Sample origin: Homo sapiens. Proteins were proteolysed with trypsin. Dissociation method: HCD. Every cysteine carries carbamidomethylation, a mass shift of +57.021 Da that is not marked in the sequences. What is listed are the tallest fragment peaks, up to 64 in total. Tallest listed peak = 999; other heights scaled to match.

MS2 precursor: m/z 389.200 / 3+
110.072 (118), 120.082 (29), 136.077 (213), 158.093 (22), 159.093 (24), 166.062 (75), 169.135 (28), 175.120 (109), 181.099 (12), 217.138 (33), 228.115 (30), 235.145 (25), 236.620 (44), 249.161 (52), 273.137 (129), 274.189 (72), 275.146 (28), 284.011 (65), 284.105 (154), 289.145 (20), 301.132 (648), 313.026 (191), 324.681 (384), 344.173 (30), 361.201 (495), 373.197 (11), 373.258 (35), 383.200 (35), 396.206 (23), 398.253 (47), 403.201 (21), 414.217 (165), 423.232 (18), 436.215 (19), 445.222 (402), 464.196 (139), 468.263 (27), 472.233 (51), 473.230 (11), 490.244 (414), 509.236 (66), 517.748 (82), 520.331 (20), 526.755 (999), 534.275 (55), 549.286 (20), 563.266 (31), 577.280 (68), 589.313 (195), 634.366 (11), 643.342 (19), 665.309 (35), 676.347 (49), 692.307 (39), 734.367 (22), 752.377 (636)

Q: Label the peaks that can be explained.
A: {"y1 +R": 175.120, "y2 +W": 361.201, "y3 +E": 490.244, "y4 +V": 589.313, "y5 +Y": 752.377, "y6^2 +H": 445.222, "y7^2 +Y": 526.755, "b3 +LYH": 414.217, "b4 +Y": 577.280, "b4^2": 289.145, "b5 +V": 676.347, "b6^2 +E": 403.201, "y1-17": 158.093, "y2-17": 344.173, "y3-18": 472.233, "y3-18^2": 236.620, "y5-18": 734.367, "y6-18^2": 436.215, "y7-18^2": 517.748, "b3-18": 396.206, "a2": 249.161, "a4": 549.286, "precursor-18^3": 383.200, "internal-YH-28": 273.137, "internal-YH": 301.132, "internal-YHY": 464.196, "internal-YHYV": 563.266, "immonium H": 110.072, "immonium Y": 136.077, "immonium W": 159.093}

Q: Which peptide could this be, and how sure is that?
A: {"LYHYVEWR": "99%"}

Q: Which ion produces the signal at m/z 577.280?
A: The ion b4 accounts for m/z 577.280: the first 4 residues (LYHY), charge 1+.

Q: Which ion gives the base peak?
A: The ion at m/z 526.755 is y7^2, corresponding to the last 7 residues (YHYVEWR), charge 2+.